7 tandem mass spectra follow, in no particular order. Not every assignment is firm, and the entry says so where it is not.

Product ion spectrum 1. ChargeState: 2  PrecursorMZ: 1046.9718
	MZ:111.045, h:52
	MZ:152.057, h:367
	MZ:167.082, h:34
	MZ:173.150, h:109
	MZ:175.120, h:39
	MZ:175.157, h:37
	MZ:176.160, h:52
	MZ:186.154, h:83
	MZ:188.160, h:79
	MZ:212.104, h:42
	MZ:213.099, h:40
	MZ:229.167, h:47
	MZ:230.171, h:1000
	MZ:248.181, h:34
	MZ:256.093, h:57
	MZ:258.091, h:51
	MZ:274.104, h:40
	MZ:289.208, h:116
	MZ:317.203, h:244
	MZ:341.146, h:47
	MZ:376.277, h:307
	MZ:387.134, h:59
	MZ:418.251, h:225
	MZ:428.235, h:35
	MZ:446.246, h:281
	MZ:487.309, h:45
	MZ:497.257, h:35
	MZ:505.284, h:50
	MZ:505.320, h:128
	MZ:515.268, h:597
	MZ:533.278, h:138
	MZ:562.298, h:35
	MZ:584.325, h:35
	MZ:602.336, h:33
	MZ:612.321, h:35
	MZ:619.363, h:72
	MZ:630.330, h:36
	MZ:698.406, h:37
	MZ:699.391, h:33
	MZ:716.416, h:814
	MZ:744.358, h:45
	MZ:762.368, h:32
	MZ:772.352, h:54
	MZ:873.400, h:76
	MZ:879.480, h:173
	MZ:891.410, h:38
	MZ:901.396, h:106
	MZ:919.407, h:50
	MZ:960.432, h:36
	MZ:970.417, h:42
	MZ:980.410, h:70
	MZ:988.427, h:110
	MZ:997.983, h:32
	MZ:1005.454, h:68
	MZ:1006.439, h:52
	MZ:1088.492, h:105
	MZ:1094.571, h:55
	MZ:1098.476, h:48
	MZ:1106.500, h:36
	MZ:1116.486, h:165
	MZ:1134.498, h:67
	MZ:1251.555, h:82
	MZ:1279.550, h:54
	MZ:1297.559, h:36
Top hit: [TMT6plex]-SESPC[Carbamidomethyl]ES[Phospho]QYPNEK[TMT6plex] [fairly confident]; alternatively [TMT6plex]-SES[Phospho]PC[Carbamidomethyl]ESQYPNEK[TMT6plex] [doubtful]
These differ only in where the modification sits.
Explained intensity: 72%
Cleavages seen: 10 of 12
Protein match: THO complex subunit 2 (Thoc2, B1AZI6)
Taxon: Mus musculus
Peak labels, taking the likeliest candidate:
int. PN 212.104
intact tag 230.171
int. PC[Carbamidomethyl] 258.091
a1 289.208
b1 317.203
int. PNE 341.146
y1 376.277
int. PC[Carbamidomethyl]E 387.134
a2 418.251
b2-18 428.235
b2 446.246
y2-18 487.309
a3 505.284
y2 505.320
b3-18 515.268
b3 533.278
y3-17 602.336
b4-18 612.321
y3 619.363
b4 630.330
y4-18 698.406
y4-17 699.391
y4 716.416
b5-18 772.352
y5 879.480
a6 891.410
b6-18 901.396
b6 919.407
b7-98 988.427
p-98(2+) 997.983
b8-98 1116.486
b9-98 1279.550

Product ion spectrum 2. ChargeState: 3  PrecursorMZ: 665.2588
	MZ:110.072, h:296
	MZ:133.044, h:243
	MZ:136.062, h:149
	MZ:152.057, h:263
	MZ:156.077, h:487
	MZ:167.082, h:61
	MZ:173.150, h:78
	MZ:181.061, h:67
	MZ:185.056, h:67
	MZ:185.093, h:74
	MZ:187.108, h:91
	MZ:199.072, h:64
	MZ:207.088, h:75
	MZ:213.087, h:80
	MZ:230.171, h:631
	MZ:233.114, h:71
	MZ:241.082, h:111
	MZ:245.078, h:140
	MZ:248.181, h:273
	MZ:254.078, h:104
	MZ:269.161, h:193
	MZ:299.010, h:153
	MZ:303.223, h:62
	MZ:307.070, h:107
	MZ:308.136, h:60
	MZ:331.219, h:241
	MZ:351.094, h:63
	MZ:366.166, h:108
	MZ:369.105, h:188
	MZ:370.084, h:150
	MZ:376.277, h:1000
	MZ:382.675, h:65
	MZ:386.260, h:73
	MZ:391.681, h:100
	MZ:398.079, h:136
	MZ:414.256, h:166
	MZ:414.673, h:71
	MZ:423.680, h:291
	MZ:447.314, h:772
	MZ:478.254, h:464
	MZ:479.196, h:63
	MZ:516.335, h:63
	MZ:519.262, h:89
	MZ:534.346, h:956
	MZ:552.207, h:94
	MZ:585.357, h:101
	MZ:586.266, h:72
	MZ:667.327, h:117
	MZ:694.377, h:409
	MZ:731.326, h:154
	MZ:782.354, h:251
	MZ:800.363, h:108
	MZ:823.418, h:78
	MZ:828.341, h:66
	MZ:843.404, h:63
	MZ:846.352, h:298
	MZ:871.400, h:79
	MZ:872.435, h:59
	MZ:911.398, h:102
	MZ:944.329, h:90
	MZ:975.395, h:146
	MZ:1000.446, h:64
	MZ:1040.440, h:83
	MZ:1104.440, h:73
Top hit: [TMT6plex]-TM[Oxidation]S[Phospho]S[Phospho]DDEEC[Carbamidomethyl]SAK[TMT6plex] [confident]
Explained intensity: 45%
Cleavages seen: 7 of 11
Protein match: Integrator complex subunit 10 (Ints10, Q8K2A7)
Taxon: Mus musculus
Peak labels:
imm C(cam) 133.044
intact tag 230.171
a1 303.223
b1 331.219
y1 376.277
b2-64 414.256
y2 447.314
b2 478.254
y3-18 516.335
y3 534.346
y4 694.377
y5 823.418
b6-98 944.329

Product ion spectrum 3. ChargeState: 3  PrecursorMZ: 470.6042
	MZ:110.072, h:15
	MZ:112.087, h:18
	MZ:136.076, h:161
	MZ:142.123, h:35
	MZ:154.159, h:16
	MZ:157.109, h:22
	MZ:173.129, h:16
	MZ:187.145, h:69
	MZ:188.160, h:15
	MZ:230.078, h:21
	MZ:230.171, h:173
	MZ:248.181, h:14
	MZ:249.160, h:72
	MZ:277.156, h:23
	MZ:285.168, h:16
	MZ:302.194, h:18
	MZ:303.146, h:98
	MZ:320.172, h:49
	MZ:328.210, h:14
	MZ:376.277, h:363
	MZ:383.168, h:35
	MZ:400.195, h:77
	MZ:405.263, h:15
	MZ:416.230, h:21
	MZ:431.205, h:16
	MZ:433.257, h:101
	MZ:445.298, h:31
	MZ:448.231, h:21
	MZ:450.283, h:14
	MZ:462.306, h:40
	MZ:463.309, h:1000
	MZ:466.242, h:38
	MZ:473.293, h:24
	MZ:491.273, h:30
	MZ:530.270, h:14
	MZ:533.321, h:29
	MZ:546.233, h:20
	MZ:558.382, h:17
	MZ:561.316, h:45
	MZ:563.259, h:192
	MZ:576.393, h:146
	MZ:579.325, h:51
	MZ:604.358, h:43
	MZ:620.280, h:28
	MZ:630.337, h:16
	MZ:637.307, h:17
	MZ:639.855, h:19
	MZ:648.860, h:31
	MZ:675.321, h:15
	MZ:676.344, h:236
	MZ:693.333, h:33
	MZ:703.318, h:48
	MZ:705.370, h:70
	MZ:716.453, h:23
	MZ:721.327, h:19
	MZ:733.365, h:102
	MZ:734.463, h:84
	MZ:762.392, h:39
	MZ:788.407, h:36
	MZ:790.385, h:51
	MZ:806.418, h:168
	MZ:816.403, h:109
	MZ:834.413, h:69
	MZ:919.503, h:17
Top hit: [TMT6plex]-M[Oxidation]SPC[Carbamidomethyl]LLSK[TMT6plex] [confident]
Explained intensity: 49%
Cleavages seen: 4 of 7
Peak labels:
intact tag 230.171
y1 376.277
y2-18 445.298
y2 463.309
y3-18 558.382
y3 576.393
a4 693.333
b4-18 703.318
b4 721.327
a5 806.418
b5-18 816.403
b5 834.413

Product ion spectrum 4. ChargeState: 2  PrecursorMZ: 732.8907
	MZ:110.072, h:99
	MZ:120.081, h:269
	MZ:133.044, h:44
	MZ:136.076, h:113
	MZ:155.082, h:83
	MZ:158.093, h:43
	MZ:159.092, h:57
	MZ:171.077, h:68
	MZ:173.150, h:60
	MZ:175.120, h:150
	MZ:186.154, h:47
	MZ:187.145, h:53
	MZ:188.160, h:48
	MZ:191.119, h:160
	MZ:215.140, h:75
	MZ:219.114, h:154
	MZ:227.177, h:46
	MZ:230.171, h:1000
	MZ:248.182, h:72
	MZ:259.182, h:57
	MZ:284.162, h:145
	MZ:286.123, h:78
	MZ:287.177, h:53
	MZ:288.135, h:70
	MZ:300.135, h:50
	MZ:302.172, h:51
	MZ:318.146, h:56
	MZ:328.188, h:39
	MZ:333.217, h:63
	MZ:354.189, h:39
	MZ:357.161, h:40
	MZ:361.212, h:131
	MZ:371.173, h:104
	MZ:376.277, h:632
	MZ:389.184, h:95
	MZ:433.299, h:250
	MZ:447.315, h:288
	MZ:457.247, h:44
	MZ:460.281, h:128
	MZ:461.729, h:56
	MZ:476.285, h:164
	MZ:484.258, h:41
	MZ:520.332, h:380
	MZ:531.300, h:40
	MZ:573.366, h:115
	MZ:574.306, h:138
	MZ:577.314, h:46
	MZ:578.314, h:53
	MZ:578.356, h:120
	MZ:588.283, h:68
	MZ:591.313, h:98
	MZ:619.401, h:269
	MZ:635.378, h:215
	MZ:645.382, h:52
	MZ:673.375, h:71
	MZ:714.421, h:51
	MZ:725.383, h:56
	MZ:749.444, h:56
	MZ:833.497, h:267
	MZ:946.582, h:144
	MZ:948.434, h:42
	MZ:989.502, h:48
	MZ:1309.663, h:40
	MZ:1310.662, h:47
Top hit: no confident match

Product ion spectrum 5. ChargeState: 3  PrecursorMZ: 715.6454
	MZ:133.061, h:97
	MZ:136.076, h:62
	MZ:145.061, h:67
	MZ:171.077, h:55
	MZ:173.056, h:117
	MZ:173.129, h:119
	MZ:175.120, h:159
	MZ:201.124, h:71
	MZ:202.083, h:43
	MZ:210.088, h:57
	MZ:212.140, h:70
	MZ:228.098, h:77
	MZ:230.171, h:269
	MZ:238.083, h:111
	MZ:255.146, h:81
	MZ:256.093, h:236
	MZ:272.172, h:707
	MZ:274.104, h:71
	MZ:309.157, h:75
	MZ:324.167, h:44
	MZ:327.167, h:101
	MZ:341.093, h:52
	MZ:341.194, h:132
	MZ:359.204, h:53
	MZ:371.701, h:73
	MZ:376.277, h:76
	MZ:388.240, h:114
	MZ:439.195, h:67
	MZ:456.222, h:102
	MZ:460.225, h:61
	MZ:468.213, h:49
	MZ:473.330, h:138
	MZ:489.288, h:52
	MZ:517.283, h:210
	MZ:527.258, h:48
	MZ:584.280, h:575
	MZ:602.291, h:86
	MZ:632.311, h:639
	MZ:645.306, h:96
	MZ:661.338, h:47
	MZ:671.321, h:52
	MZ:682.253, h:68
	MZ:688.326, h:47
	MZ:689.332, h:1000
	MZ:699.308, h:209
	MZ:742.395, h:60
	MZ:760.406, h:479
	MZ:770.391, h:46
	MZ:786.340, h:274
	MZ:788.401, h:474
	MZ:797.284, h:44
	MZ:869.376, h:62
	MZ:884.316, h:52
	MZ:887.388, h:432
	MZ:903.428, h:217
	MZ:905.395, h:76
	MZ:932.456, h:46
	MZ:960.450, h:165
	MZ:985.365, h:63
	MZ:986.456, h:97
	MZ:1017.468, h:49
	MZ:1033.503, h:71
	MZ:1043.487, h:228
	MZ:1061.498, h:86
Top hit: none found

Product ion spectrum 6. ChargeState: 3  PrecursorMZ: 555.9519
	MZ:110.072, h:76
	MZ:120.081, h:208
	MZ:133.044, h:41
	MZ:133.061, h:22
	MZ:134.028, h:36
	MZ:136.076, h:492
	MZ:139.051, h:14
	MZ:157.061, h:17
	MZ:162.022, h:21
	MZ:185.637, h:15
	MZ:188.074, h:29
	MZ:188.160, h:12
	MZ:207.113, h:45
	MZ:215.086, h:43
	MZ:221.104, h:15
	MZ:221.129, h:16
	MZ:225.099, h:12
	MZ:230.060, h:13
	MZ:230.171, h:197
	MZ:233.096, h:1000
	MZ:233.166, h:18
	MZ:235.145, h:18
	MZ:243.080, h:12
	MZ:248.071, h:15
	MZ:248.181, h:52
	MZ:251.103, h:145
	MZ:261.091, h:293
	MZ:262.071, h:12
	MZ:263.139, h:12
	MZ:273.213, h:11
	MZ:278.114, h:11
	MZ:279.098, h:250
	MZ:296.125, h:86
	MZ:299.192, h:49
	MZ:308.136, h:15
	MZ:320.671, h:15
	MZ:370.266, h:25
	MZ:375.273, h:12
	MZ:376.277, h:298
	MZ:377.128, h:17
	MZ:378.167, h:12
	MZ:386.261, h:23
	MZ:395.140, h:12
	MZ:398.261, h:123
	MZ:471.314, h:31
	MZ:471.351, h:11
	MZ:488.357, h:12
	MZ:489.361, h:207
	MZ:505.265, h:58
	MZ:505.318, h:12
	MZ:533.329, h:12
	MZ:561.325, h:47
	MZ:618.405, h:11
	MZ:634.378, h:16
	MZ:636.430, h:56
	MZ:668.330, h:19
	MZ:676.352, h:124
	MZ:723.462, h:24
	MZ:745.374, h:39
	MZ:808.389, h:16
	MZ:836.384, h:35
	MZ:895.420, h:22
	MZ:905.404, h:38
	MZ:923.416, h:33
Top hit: none found

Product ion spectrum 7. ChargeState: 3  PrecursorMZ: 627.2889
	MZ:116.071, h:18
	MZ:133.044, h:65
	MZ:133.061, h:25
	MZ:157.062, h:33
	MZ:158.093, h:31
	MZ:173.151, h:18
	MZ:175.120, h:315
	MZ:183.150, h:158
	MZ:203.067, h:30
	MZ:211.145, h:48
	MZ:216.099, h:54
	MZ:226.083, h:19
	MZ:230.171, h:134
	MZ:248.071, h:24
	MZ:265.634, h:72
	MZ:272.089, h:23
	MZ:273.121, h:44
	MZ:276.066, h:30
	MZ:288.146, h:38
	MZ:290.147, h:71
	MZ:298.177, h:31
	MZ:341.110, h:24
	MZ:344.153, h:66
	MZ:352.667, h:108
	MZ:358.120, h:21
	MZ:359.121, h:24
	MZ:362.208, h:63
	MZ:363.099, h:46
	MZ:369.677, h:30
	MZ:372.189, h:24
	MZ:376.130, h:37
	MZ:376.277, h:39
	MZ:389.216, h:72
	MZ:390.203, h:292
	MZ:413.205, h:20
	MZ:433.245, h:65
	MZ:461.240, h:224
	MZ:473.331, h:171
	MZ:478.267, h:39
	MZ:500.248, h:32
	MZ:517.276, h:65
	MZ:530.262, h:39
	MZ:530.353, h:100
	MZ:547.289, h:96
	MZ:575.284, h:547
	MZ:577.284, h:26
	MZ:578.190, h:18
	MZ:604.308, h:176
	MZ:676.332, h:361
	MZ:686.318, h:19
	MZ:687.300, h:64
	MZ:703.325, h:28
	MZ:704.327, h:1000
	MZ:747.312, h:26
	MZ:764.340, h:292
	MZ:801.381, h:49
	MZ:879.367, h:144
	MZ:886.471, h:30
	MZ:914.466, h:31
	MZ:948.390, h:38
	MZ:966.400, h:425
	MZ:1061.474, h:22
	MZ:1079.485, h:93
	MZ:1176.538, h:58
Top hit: [TMT6plex]-LSQY[Phospho]LM[Oxidation]DQ[Deamidated]GEVN[Deamidated]R [leaning]; alternatively [TMT6plex]-LS[Phospho]QYLM[Oxidation]DQ[Deamidated]GEVN[Deamidated]R [doubtful]
These differ only in where the modification sits.
Peak labels, taking the likeliest candidate:
y1-17 158.093
y1 175.120
int. SQ 216.099
intact tag 230.171
y2-17 273.121
y5(2+) 288.146
y2 290.147
y6-17(2+) 344.153
y6(2+) 352.667
y3-17 372.189
y3 389.216
y4-18 500.248
a3 530.353
y5 575.284
y6-18 686.318
y6-17 687.300
y6 704.327
b4 801.381
a5 886.471
b5 914.466
y8-18 948.390
y8 966.400
y9 1079.485
b7 1176.538

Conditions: Species sampled: Mus musculus.